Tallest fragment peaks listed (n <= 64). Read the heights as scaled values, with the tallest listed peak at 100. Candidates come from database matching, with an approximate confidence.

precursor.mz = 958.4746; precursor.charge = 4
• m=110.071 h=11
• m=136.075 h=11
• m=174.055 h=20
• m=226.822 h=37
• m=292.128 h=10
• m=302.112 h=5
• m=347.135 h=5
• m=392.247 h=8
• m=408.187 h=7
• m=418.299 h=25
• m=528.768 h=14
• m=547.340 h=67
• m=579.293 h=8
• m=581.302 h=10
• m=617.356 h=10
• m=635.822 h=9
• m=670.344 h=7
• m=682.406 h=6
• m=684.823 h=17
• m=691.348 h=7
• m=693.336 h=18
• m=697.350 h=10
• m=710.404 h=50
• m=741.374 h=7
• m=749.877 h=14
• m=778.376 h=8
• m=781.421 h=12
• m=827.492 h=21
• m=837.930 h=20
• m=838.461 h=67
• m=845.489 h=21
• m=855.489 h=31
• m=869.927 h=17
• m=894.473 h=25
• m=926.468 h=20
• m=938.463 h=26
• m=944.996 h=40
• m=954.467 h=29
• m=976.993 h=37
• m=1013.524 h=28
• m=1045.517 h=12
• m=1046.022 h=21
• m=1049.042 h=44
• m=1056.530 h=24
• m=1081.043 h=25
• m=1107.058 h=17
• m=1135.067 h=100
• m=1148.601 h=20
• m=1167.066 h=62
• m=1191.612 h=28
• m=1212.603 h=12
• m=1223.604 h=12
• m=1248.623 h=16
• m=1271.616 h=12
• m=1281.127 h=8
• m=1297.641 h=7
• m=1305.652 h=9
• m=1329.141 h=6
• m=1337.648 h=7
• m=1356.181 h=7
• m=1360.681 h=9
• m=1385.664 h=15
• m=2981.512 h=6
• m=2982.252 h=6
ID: [+304.2071]-LEYQW[+31.9898]TNNIGDAHTIGTRPDNGM[+15.9949]LSLGVSYR
Assignment confidence: fairly high
Modified residues: a TMTpro tag on the N-terminus, dioxidation on W5 and oxidation on M23 | Elemental formula: C159[13C]7H257N45[15N]2O55S | Theoretical neutral mass: 3829.8654 Da | Precursor mass error: +1.0 ppm | Observed mass: 3829.869 Da
Matched peaks: 110.071 -> Imm-H, 136.075 -> Imm-Y, 292.128 -> internal YQ, 347.135 -> internal QW[+31.9898], 408.187 -> y_3-NH3, 418.299 -> b_1, 547.340 -> b_2, 581.302 -> y_5, 682.406 -> a_3, 697.350 -> y_19^3, 710.404 -> b_3, 778.376 -> y_22^3, 781.421 -> y_7, 837.930 -> y_16-CH4SO^2, 838.461 -> b_4, 869.927 -> y_16^2, 894.473 -> y_17-CH4SO^2, 926.468 -> y_17^2, 944.996 -> y_18-CH4SO^2, 976.993 -> y_18^2, 1013.524 -> y_19-CH4SO^2, 1045.517 -> y_19^2, 1046.022 -> y_19^2 iso1, 1049.042 -> y_20-CH4SO^2, 1056.530 -> b_5, 1081.043 -> y_20^2, 1135.067 -> y_22-CH4SO^2, 1148.601 -> y_11-CH4SO, 1167.066 -> y_22^2, 1191.612 -> y_23-CH4SO^2, 1212.603 -> y_11, 1223.604 -> y_23^2, 1271.616 -> b_7, 1305.652 -> y_25-CH4SO^2, 1329.141 -> y_25-NH3^2, 1337.648 -> y_25^2, 1360.681 -> y_13-CH4SO, 1385.664 -> b_8

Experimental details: Proteolysis was carried out with trypsin. Acquisition was done on Orbitrap Fusion Lumos.